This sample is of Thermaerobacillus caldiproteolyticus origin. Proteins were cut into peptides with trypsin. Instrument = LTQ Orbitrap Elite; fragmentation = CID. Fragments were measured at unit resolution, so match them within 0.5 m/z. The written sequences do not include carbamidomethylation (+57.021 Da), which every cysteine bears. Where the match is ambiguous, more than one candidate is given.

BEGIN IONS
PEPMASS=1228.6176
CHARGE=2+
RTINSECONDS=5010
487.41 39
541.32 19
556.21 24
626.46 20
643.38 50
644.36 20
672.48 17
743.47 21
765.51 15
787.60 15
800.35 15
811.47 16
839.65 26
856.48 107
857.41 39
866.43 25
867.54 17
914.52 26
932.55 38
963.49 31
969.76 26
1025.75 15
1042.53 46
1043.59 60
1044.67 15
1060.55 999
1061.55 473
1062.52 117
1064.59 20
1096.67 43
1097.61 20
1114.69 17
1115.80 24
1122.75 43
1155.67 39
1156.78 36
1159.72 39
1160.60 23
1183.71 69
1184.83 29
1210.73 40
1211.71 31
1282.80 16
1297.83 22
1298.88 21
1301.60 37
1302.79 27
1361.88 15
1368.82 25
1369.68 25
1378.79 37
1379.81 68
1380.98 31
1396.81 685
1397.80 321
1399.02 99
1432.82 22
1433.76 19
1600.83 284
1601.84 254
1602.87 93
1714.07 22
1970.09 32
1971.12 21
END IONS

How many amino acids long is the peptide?
23 residues long.

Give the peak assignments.
y4 487.41
y6 +MF 765.51
y7 +T 866.43
y8 +P 963.49
y9 +P 1060.55
y10 +V 1159.72
y12 +AA 1301.60
y13 +M 1432.82
y15 +PA 1600.83
y16 +I 1714.07
b7 743.47
b8 +I 856.48
b11 +PAM 1155.67
b13 +AA 1297.83
b14 +V 1396.81
b19 1970.09
y9-H2O 1042.53
y9-NH3 1043.59
b14-H2O 1378.79
b14-NH3 1379.81
a14 1368.82
b8 iso1 857.41
y7 iso1 867.54
y9-NH3 iso1 1044.67
y9 iso1 1061.55
b11 iso1 1156.78
y10 iso1 1160.60
b13 iso1 1298.88
y12 iso1 1302.79
b14-NH3 iso1 1380.98
b14 iso1 1397.80
y13 iso1 1433.76
y15 iso1 1601.84

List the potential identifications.
NVSKGEQIPAMAAVPPTMFPENK
P(correct): 99%

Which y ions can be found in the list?
y4, y6, y7, y8, y9, y10, y12, y13, y15 and y16.

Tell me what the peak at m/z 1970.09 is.
m/z 1970.09 is identified as b19, representing the first 19 residues (NVSKGEQIPAMAAVPPTMF), charge 1+.

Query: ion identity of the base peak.
The peak at m/z 1060.55 belongs to y9, i.e. the last 9 residues (PPTMFPENK), charge 1+.

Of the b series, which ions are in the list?
b7, b8, b11, b13, b14 and b19.